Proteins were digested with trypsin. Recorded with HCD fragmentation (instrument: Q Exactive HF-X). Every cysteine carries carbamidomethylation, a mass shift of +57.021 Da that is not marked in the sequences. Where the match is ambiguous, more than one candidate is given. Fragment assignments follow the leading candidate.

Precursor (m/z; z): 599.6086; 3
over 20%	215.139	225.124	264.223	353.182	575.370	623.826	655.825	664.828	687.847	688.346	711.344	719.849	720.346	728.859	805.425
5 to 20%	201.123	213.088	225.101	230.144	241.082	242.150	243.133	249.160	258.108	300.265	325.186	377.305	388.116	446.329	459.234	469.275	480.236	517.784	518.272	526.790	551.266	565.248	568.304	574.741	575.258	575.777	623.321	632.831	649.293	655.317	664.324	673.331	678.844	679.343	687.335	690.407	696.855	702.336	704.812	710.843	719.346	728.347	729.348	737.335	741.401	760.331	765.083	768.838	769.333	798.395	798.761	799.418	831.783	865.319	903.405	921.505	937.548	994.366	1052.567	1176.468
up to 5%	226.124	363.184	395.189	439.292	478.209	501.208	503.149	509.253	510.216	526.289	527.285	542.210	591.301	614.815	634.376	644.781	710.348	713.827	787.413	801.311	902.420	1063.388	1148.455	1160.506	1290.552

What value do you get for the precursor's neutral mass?
1795.804 Da, where the mass equals 3 times (m/z − 1.00728).

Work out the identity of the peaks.
y2: 264.223
y3: 377.305
y7: 903.405
y8 2+: 518.272
y9 2+: 575.777
y10 2+: 649.293
y11 2+: 713.827
b2: 243.133
y4-H3PO4: 446.329
y4-H2O: 526.289
y4-NH3: 527.285
y5-H3PO4: 575.370
y6-H3PO4: 690.407
y7-H3PO4: 805.425
y8-H3PO4: 937.548
y8-H3PO4 2+: 469.275
y8-H2O 2+: 509.253
y9-H3PO4: 1052.567
y9-H3PO4 2+: 526.790
y11-H3PO4 2+: 664.828
y11-H2O 2+: 704.812
y12-H3PO4 2+: 728.859
y12-H2O 2+: 768.838
y12-NH3 2+: 769.333
b2-H2O: 225.124
b3-H2O: 353.182
a2: 215.139
internal DK[Label:2H(4)]D: 363.184
internal M[Oxidation]DK[Label:2H(4)]: 395.189
internal DK[Label:2H(4)]DD: 478.209
internal M[Oxidation]DK[Label:2H(4)]D: 510.216
b2-H2O 13C: 226.124

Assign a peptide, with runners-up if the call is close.
ELQEM[Oxidation]DK[Label:2H(4)]DDES[Phospho]LIK[Label:2H(4)] (99%)

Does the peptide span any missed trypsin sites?
None.